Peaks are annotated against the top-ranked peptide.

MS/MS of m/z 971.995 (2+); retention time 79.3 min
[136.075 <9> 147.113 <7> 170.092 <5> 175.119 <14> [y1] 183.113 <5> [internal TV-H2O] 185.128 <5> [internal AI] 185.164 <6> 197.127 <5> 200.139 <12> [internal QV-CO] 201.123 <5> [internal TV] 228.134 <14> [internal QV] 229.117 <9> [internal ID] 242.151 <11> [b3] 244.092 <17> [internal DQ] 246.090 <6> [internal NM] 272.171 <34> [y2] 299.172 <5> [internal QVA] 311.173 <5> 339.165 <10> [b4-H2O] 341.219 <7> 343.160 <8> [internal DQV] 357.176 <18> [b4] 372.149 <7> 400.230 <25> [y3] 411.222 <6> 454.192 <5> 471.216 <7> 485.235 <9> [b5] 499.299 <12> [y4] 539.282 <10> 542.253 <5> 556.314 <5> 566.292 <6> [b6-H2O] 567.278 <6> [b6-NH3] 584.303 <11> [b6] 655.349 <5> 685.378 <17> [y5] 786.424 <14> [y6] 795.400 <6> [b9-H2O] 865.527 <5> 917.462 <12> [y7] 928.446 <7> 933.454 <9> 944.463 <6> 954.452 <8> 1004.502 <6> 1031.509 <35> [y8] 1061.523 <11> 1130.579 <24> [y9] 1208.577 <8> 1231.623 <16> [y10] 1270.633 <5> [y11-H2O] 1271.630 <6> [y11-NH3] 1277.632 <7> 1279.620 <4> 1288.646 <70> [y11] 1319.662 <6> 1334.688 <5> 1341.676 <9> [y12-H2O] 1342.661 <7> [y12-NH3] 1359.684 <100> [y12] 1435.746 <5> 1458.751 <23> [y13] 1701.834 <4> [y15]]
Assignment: GAIDQVAGTVNMTWVQPR
Conf.: 0.99
Explained intensity: 77% | Bonds covered: 15 of 17 | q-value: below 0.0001 | Source protein: 26S proteasome non-ATPase regulatory subunit 13 (A0A7M7QNS7) | Position in protein: 330-347 | Organism: Nasonia vitripennis | Observed mass: 1941.975 Da

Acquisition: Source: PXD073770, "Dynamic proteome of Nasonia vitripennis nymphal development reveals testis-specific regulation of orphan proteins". The analysed material came from Nasonia vitripennis. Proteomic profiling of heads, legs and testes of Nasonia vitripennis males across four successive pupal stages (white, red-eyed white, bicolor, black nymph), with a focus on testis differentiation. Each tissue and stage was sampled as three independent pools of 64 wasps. Peptides were produced with trypsin as the protease. Note that the instrument was Q Exactive HF.